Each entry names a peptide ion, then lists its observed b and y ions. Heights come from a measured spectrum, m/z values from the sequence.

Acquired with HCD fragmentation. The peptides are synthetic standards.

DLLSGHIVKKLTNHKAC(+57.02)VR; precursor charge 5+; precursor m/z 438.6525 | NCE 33
175.119 13 y1
229.118 18 b2
274.187 2 y2
317.179 9 y5++
385.708 16 y6++
409.564 3 y10+++
434.218 13 y3
442.730 7 y7++
452.263 7 y11+++
485.286 4 y12+++
493.253 19 y8++
505.255 63 y4
522.980 8 y13+++
549.795 30 y9++
568.667 23 y14+++
587.674 29 y15+++
613.843 30 y10++
616.684 100 y16+++
633.350 28 y5
654.379 2 y17+++
672.379 6 b18+++
677.890 25 y11++
727.425 35 y12++
770.409 9 y6
783.967 27 y13++
884.452 4 y7
985.500 7 y8
1098.584 4 y9
1226.679 1 y10

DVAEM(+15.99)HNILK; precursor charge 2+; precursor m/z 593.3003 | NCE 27
147.113 30 y1
215.103 50 b2
260.197 20 y2
286.140 16 b3
373.281 5 y3
386.213 3 y6++
415.182 7 b4
450.734 9 y7++
463.705 4 b8++
486.253 100 y8++
487.324 12 y4
535.787 24 y9++
562.218 3 b5
624.383 19 y5
699.277 6 b6
771.418 23 y6
813.320 9 b7
900.461 27 y7
926.404 27 b8
971.498 66 y8
1039.488 23 b9

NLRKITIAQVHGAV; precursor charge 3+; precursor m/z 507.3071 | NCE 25
118.086 33 y1
420.277 67 b7++
610.331 33 y6
637.888 100 b11++
681.368 100 y7
701.917 33 b13++

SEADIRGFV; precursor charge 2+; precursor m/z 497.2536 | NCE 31
118.086 5 y1
217.082 50 b2
288.119 4 b3
403.146 3 b4
478.277 9 y4
591.361 58 y5
706.388 35 y6
729.353 3 b7
777.425 100 y7
876.421 5 b8
906.468 3 y8

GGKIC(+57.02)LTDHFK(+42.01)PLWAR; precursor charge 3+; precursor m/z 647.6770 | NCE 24
175.119 4 y1
243.145 11 b3
321.690 1 y5++
356.229 21 b4
432.235 2 y3
480.277 7 y7++
491.742 11 b9++
516.260 3 b5
545.319 1 y4
548.806 13 y8++
565.277 8 b10++
606.320 5 y9++
629.344 6 b6
642.372 46 y5
650.329 34 b11++
656.844 11 y10++
713.385 15 y11++
730.392 2 b7
755.398 2 b13++
793.401 100 y12++
812.478 13 y6
845.419 7 b8
848.437 2 b14++
849.943 84 y13++
883.956 2 b15++
913.990 4 y14++
959.546 9 y7
982.477 6 b9

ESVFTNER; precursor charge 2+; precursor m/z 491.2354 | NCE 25
175.119 5 y1
217.082 13 b2
304.162 5 y2
316.150 7 b3
333.664 23 y5++
383.198 7 y6++
418.204 33 y3
519.252 92 y4
666.321 100 y5
765.389 20 y6
852.421 4 y7

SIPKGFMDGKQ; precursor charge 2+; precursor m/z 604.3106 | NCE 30
147.076 31 y1
201.123 10 b2
275.171 3 y2
332.193 9 y3
447.220 2 y4
455.726 5 y8++
504.253 100 y9++
578.260 2 y5
725.329 2 y6
782.350 14 y7
876.428 3 b8
910.445 4 y8
1007.498 26 y9
1061.545 7 b10

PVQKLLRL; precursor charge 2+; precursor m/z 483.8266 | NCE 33
132.102 15 y1
197.128 25 b2
288.203 7 y2
325.187 17 b3
385.766 4 y6++
401.287 14 y3
418.279 5 b7++
435.300 14 y7++
453.282 3 b4
514.371 27 y4
642.466 47 y5
770.525 100 y6
869.593 29 y7

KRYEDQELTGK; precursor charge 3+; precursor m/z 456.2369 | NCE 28
147.113 61 y1
204.134 76 y2
209.637 6 y4++
289.158 11 b4++
305.182 100 y3
346.672 100 b5++
410.701 16 b6++
418.266 96 y4
475.222 31 b7++
531.764 28 b8++
547.309 89 y5
577.309 25 b4
582.288 12 b9++
610.799 25 b10++
619.804 41 y10++
675.367 29 y6
692.336 61 b5
790.394 14 y7
820.395 13 b6
949.437 21 b7